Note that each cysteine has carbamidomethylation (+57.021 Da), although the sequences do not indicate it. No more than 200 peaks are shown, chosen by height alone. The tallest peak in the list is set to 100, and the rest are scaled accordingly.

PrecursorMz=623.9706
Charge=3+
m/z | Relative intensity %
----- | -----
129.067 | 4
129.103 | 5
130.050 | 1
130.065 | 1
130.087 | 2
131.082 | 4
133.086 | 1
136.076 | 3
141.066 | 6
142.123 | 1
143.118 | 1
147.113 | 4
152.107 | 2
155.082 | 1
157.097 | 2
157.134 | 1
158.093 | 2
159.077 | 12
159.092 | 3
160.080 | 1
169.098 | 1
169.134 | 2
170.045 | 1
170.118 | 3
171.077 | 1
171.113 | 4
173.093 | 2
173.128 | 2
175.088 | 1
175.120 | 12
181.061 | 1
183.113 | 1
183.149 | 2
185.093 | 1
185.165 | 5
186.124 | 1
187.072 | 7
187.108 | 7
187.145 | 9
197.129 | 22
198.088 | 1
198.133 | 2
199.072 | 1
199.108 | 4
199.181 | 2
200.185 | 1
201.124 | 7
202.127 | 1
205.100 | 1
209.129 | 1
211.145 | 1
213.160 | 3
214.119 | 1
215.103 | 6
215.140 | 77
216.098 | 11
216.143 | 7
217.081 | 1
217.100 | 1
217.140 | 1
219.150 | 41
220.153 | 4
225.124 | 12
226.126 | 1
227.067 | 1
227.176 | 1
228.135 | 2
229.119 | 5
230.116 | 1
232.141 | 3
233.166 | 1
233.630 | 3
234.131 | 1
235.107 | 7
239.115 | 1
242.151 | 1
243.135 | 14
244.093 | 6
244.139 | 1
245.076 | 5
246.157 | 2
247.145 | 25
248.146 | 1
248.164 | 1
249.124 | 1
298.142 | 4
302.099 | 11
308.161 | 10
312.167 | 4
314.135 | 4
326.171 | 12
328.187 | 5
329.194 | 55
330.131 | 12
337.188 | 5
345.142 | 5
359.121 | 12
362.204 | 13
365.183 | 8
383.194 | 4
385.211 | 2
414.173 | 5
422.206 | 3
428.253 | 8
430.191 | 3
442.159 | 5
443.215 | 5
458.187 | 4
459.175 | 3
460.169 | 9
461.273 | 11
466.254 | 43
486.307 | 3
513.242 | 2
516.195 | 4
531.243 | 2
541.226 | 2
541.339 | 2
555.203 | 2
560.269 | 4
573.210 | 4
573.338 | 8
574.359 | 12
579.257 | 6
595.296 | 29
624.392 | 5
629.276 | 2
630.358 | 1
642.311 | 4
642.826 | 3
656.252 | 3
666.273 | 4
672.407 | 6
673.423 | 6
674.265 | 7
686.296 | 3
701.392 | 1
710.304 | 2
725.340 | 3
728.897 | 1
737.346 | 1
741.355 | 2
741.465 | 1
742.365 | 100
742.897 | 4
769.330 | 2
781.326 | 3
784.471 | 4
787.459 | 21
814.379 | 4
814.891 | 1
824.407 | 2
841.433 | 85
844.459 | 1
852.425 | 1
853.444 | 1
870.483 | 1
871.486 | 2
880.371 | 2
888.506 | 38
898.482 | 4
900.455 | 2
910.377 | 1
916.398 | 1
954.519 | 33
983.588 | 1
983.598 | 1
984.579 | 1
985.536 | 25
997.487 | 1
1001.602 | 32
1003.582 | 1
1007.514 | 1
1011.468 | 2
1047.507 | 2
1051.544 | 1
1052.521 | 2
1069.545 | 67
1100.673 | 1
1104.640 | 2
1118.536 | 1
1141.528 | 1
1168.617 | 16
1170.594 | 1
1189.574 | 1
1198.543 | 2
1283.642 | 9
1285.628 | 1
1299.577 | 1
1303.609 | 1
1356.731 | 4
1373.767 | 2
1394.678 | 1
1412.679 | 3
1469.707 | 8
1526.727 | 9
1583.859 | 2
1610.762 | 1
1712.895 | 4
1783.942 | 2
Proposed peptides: {"ELTGGEDVDIVFEHPGR": 0.99}
Modifications: none | Theoretical neutral mass: 1868.8905 Da | Error: -0.3 ppm | Intensity explained: 63% | Residues whose order the peaks leave open: E1-L2
Peak labels: int TG-CO = 131.08; int TG-H2O = 141.07; int PG = 155.08; y1-NH3 = 158.09; int TG = 159.08; int TG M+1 = 160.08; y1 = 175.12; int IV-CO = 185.17; int GE = 187.07; int DV-CO = 187.11; int TGG-H2O = 198.09; int DI-CO = 201.12; int DI-CO M+1 = 202.13; int IV = 213.16; int DV = 215.10; a2 = 215.14; int TGG = 216.10; a2 M+1 = 216.14; int ED-CO = 217.08; int TGG M+1 = 217.10; int VF-CO = 219.15; int VF-CO M+1 = 220.15; b2-H2O = 225.12; b2-H2O M+1 = 226.13; int ED-H2O = 227.07; int DI = 229.12; y2 = 232.14; y4^2+ = 233.63; y4^2+ M+1 = 234.13; b2 = 243.14; int GGE = 244.09; b2 M+1 = 244.14; int ED = 245.08; int VF = 247.15; int VF M+1 = 248.15; int GED = 302.10; y3-NH3 = 312.17; b3-H2O = 326.17; int VDI = 328.19; y3 = 329.19; int DVD = 330.13; int TGGE = 345.14; int GGED = 359.12; b4-H2O = 383.19; int DVDI = 443.22; int EDVD = 459.18; y4 = 466.25; y5 = 595.30; y6-NH3 = 725.34; y6 = 742.37; y7-NH3 = 824.41; y7 = 841.43; b9 = 916.40; y8 = 954.52; b10-H2O = 1011.47; y9-H2O = 1051.54; y9-NH3 = 1052.52; y9 = 1069.55; y10 = 1168.62; y11 = 1283.64; y12-H2O = 1394.68; y12 = 1412.68; y13 = 1469.71; y14 = 1526.73; y15-NH3 = 1610.76

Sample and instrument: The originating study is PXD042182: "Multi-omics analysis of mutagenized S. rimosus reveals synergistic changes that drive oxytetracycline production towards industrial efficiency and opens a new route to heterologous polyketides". The sample analysed here came from Streptomyces rimosus subsp. rimosus. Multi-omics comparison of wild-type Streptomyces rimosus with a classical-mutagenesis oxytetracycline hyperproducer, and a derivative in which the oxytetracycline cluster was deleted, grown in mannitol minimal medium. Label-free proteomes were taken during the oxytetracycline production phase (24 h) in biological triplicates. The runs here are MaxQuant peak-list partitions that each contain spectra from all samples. Sample details: material: cells. The peptides result from digestion with trypsin. Spectra were acquired on Q Exactive HF. Note that fragments of known charge are reported as if singly charged.